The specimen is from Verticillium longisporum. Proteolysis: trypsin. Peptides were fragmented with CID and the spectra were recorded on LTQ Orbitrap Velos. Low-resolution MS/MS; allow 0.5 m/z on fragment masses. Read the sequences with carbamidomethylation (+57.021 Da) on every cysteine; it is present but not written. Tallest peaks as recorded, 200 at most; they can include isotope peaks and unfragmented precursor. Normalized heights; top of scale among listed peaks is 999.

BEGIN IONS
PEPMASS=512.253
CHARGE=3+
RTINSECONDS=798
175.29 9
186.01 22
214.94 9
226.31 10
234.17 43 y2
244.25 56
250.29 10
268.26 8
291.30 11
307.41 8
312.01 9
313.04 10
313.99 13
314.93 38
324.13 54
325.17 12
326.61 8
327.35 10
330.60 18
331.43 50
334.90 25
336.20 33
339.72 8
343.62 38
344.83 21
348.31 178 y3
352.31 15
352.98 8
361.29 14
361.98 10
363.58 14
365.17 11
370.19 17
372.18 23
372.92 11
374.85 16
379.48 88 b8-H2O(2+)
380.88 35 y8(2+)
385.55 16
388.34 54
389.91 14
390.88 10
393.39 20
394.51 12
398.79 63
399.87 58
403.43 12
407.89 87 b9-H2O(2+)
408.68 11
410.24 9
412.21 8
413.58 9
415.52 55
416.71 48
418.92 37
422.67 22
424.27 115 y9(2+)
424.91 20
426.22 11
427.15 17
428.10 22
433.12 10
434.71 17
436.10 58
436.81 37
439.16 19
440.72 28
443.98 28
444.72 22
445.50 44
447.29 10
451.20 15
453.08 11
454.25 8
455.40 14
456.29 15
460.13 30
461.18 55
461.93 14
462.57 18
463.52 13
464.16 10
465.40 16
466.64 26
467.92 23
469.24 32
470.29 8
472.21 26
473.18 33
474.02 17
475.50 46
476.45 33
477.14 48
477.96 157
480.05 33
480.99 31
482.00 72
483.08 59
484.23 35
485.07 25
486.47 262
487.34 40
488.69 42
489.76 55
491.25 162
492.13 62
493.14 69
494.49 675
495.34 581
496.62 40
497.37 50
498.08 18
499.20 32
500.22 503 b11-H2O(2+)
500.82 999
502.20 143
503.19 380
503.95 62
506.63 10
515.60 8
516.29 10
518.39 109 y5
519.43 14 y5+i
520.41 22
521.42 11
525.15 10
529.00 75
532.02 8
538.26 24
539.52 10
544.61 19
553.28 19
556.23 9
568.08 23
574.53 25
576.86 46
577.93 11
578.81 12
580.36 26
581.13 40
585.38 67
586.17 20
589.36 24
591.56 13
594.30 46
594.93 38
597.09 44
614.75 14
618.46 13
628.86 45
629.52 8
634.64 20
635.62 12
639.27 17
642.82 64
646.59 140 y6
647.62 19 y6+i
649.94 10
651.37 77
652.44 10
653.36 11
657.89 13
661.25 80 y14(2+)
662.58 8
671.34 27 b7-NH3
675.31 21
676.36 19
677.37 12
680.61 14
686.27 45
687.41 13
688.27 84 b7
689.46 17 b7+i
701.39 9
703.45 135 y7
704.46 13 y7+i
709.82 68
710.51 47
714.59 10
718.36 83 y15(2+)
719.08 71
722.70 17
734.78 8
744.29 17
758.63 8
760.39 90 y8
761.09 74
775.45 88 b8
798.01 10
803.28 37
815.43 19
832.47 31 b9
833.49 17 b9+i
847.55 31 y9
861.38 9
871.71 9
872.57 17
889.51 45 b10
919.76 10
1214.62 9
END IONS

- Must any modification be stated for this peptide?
  No modification to report.

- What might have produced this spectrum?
  VDKGSSNSGGQGINSK
Match confidence: 99%
Alternatives: n/a